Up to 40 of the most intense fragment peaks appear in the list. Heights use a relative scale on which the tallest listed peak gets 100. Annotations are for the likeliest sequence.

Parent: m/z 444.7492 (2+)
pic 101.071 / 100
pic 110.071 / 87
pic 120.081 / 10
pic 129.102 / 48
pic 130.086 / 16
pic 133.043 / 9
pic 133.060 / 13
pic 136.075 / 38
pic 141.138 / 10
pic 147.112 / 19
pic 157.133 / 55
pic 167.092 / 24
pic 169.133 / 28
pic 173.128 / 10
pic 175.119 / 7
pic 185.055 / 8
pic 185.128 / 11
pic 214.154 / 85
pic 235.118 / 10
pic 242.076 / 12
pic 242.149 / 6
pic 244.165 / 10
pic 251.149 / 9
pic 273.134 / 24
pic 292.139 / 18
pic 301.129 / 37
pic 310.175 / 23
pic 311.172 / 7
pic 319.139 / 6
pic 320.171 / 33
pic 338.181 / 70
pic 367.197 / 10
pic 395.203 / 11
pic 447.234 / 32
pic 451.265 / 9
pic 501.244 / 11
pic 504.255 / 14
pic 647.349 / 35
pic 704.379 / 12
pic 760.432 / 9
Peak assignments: 147.11 is y1+ +K, 310.18 is y2+ +Y, 447.23 is y3+ +H, 647.35 is y5+ +SI, 760.43 is y6+ +L, 242.15 is b2+ +(+57.02)-AL, 129.10 is y1-H2O+, 130.09 is y1-NH3+, 311.17 is b3-H2O+, 101.07 is a1+, 214.15 is a2+, 251.15 is internal IH, 273.13 is internal HY-CO, 301.13 is internal HY, 320.17 is internal SIH-H2O, 338.18 is internal SIH, 451.27 is internal LSIH, 501.24 is internal SIHY, 110.07 is Imm-H, 136.08 is Imm-Y
Possible identities:
1. (+57.02)-ALSIHYK (confidence 85%)
PTMs: carbamidomethylation on the N-terminus | Theoretical neutral mass: 887.4865 Da | Precursor mass error: -3.0 ppm | Bonds covered: 5 of 6 | Source protein: Mucin-5B (MUC5B, Q9HC84) | Neutral mass: 887.484 Da | Order not fixed by the main ion series: S3-I4

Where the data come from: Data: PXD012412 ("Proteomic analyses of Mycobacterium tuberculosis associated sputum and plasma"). The study covers Mycobacterium tuberculosis and Homo sapiens. Enzyme used for proteolysis: trypsin. The peptide ions were fragmented by HCD; the mass spectrometer was Q Exactive.